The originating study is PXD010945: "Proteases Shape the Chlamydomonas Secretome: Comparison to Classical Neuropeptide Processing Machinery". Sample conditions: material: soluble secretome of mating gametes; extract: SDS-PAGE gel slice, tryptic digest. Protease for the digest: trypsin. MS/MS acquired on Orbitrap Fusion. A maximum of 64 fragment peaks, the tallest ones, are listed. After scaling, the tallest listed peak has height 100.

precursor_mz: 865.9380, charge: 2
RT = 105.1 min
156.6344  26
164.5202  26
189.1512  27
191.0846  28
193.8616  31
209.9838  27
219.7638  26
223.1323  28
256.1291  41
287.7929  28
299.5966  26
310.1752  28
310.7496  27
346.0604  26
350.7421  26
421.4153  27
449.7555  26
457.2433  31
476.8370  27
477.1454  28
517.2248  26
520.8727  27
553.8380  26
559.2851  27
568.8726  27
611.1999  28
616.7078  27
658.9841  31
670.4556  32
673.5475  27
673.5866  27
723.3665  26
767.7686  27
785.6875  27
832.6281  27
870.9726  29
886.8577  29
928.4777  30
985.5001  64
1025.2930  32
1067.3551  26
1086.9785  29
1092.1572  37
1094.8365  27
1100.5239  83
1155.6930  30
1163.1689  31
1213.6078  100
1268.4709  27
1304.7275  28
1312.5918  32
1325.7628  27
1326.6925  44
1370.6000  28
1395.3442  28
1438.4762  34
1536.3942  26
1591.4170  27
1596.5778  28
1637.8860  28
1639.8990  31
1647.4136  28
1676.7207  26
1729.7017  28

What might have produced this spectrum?
VSSMLLDGQTLEFYK
Probability: 99%

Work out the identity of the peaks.
310.1752 -> y2 +YK, 457.2433 -> y3 +F, 928.4777 -> y7, 985.5001 -> y8 +G, 1100.5239 -> y9 +D, 1213.6078 -> y10 +L, 1326.6925 -> y11 +L, 256.1291 -> b3-H2O